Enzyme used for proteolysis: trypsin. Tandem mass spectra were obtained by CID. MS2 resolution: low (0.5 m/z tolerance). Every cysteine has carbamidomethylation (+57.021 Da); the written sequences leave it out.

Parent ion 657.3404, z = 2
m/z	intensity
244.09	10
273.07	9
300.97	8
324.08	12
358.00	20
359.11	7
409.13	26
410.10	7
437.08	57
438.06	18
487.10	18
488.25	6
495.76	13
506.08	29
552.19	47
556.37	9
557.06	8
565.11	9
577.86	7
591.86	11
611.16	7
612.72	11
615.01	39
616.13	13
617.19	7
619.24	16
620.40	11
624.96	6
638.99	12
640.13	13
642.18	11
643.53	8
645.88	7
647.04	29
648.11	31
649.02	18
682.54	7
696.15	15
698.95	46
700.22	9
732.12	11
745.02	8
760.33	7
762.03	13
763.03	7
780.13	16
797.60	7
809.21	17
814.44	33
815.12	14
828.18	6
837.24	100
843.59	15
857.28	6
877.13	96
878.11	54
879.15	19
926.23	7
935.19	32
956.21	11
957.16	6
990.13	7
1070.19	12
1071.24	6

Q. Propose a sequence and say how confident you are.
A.
* [Gln->pyro-Glu]-QVLIDFQENPK (confidence 0.99)

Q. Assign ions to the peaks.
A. {"244.09": "y(2)", "358.00": "y(3)", "487.10": "y(4)", "615.01": "y(5)", "762.03": "y(6)", "877.13": "y(7)", "990.13": "y(8)", "495.76": "y(8)++", "324.08": "b(3)", "437.08": "b(4)", "698.95": "b(6)", "956.21": "b(8)", "1070.19": "b(9)", "809.21": "b(7)-H2O", "409.13": "a(4)", "552.19": "b(5) or y(9)++", "648.11": "p-H2O++", "438.06": "b(4) isotope", "488.25": "y(4) isotope", "616.13": "y(5) isotope", "763.03": "y(6) isotope", "878.11": "y(7) isotope", "957.16": "b(8) isotope", "1071.24": "b(9) isotope"}

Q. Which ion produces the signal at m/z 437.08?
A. Peak m/z 437.08 -> b(4): the first 4 residues (QVLI), charge 1+.